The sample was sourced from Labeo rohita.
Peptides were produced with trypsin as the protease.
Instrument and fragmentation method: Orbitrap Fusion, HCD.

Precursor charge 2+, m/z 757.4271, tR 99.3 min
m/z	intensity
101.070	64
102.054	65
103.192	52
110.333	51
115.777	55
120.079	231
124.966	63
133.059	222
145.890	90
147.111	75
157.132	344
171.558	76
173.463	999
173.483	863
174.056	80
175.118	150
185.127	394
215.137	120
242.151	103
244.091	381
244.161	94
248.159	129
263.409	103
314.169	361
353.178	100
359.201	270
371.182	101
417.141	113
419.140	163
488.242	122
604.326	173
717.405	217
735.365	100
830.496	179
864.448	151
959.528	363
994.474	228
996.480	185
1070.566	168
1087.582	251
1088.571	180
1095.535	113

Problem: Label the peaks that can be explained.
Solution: 147.111 (y1+) | 248.159 (y2+) | 604.326 (y5+) | 717.405 (y6+) | 359.201 (y6++) | 830.496 (y7+) | 959.528 (y8+) | 1087.582 (y9+) | 185.127 (b2+) | 314.169 (b3+) | 1070.566 (y9-NH3+) | 157.132 (a2+) | 101.070 (immonium Q) | 102.054 (immonium E)

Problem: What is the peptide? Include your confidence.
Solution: ALELQELINELTK 99%

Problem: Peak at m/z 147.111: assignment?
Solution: m/z 147.111 represents y1+, namely the last residue (K), charge 1+.

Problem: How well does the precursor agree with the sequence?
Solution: Error -0.2 ppm vs. calculated m/z 757.4272.

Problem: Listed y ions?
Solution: y1, y2, y5, y6, y7, y8 and y9.